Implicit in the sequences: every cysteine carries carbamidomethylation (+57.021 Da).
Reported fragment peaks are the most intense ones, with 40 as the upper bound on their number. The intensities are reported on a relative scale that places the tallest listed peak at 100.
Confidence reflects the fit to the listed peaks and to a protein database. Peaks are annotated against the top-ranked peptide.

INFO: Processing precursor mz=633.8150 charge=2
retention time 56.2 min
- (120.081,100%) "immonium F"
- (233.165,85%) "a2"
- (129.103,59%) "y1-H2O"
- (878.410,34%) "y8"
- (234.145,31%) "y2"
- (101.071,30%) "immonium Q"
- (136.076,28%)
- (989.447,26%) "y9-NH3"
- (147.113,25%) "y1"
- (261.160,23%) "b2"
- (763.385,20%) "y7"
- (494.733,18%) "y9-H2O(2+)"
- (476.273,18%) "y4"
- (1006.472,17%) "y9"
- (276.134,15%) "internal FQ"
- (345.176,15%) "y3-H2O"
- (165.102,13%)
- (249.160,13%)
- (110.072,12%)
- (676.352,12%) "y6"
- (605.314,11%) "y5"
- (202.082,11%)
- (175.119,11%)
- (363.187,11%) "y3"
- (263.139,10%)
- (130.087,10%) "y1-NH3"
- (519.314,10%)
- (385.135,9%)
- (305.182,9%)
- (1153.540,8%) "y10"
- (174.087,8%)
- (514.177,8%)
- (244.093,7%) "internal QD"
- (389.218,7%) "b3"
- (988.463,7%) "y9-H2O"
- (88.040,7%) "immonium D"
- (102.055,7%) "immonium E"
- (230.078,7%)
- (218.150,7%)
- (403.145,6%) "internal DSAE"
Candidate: IFQDSAELESK [0.99]
PTMs: none; Monoisotopic mass: 1265.6139 Da; Error: +1.2 ppm; Backbone bonds with an ion: 10 of 10; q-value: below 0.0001; Protein match: Ribonucleoside-diphosphate reductase subunit M2 (Rrm2, P11157); Organism: Mus musculus; Stretches of unproven order: none

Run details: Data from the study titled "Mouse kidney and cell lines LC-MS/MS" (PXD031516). organism=Mus musculus. Conditions of this sample: genotype: wild type. The digest was prepared with trypsin. Dissociation method: HCD.